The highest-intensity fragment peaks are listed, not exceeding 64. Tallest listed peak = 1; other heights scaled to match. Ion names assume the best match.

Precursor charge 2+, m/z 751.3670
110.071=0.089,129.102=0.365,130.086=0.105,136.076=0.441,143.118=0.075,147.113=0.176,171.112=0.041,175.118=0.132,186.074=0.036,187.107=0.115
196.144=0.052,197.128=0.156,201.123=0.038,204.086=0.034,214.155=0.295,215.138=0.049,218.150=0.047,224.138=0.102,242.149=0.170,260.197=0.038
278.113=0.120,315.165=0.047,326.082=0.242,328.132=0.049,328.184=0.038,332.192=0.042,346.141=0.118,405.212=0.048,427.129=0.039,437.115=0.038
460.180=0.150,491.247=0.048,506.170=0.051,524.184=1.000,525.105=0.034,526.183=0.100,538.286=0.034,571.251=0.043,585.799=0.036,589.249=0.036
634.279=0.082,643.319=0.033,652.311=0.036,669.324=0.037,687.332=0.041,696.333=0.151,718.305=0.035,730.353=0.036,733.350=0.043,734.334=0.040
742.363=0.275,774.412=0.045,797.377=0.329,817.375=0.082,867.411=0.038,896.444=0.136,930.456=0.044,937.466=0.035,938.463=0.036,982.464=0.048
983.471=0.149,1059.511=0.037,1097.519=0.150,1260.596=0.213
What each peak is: 147.113 -> y1 +K; 218.150 -> y2 +A; 332.192 -> y3 +N; 696.333 -> y6 +SNY; 797.377 -> y7 +T; 896.444 -> y8 +V; 983.471 -> y9 +S; 1097.519 -> y10 +N; 687.332 -> y12^2+ +LY; 242.149 -> b2 +QL; 405.212 -> b3 +Y; 129.102 -> y1-H2O; 130.086 -> y1-NH3; 201.123 -> y2-NH3; 315.165 -> y3-NH3; 224.138 -> b2-H2O; 214.155 -> a2; 742.363 -> precursor-H2O^2+; 187.107 -> SV internal; 278.113 -> YN internal; 136.076 -> immonium Y
Candidate sequences:
1. QLYNSVTSNYNAK (99%)
Modifications: none
Backbone bonds with an ion: 10 of 12
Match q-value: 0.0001
Residues the ladder does not order: S8-Y10

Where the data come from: Digestion protease: trypsin.